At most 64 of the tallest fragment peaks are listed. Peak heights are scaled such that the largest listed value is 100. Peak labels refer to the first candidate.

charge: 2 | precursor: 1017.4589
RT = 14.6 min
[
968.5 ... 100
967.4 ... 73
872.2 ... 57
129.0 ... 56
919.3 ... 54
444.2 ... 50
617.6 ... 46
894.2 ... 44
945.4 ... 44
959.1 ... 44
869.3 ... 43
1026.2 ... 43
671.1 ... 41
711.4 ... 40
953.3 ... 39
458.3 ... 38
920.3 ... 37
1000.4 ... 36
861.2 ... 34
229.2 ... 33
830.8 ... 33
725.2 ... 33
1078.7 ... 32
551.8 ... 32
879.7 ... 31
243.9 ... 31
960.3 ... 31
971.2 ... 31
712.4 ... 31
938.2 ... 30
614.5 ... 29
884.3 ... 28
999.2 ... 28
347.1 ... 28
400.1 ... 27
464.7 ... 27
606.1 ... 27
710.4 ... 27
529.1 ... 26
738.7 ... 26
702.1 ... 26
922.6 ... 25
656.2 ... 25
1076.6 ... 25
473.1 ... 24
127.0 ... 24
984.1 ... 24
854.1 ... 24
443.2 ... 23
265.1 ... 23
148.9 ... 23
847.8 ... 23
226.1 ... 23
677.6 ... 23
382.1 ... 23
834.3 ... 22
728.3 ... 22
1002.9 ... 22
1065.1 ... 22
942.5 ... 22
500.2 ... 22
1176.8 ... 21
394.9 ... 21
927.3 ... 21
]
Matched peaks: 347.1 (y3); 444.2 (y4); 872.2 (y8); 702.1 (y13^2); 229.2 (b2); 458.3 (b4); 834.3 (b8); 129.0 (y1-H2O)
Leading candidate: LDQTSSDSQISPSDEPAEK (confidence 90%)
Modified residues: none
Precursor mass error: -2.0 ppm
Bond coverage: 7 of 18
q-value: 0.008
From protein: GAS2-like protein pickled eggs (pigs, Q9W3Y4)
Order not fixed by the main ion series: L1-D2, Q3-T4, D7-S8, Q9-S11, P12-E15, A17-K19

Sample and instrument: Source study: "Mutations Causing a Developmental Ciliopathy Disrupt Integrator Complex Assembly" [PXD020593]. Species listed for the study: Drosophila melanogaster and Homo sapiens. Experimental condition: strain: S2. Proteolysis: trypsin. The instrument used was Orbitrap Fusion. Fragment m/z values are accurate only to about 0.5.